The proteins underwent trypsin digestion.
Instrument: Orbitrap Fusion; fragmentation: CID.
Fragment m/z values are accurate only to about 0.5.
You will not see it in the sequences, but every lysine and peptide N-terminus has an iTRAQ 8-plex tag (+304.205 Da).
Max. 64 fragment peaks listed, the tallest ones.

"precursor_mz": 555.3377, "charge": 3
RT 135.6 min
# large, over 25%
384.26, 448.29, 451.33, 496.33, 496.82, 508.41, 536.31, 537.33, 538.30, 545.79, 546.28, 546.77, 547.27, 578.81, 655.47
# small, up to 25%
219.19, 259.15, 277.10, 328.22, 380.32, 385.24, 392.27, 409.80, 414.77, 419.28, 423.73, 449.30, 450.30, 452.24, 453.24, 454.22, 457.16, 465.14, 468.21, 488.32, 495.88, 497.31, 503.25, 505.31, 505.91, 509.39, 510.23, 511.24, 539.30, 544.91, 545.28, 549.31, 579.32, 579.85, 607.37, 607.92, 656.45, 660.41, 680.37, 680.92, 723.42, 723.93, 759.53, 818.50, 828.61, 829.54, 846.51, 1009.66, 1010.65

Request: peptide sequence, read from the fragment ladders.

Converting the precursor at m/z 555.3377 (3+) to neutral mass gives 1662.991 Da.

y series from the C-terminal end, starting value H2O + H+ (19.018):
y1 451.33: +432.31 = K(+304.21)
y2 508.41: +57.08 = G
y3 655.47: +147.06 = F
y4 818.50: +163.03 = Y
From: last y ion; to: whole peptide (MH+); difference: 845.50 = a gap, not read here

The b ions, taken from the N-terminus, build up from a proton (1.007):
b ion 660.41: +659.40 = a gap, not read here
b ion 759.53: +99.12 = V
b ion 846.51: +86.98 = S
b ion 1009.66: +163.15 = Y
Spacing between the final b ion and MH+ minus water: 636.33 = a gap, not read here

These singly charged ions give only part of the sequence: [659.40]VSYFGK.

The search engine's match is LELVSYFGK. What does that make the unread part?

659.40 = (itraq8)-LEL (calculated 659.416)
Calculated mass 1662.981 Da; observed 1662.991 Da.

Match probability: 99%
Peak assignments:
mz,ion
328.22,y3++
380.32,b4++
409.80,y4++
414.77,b5-H2O++
423.73,b5++
451.33,y1
452.24,y1 iso1
453.24,y5++
496.33,b6-H2O++
505.31,b6++
508.41,y2
509.39,y2 iso1
578.81,b7++
607.37,b8++
655.47,y3
656.45,y3 iso1
660.41,b3
759.53,b4
818.50,y4
828.61,b5-H2O
829.54,b5-H2O iso1
846.51,b5
1009.66,b6
1010.65,b6 iso1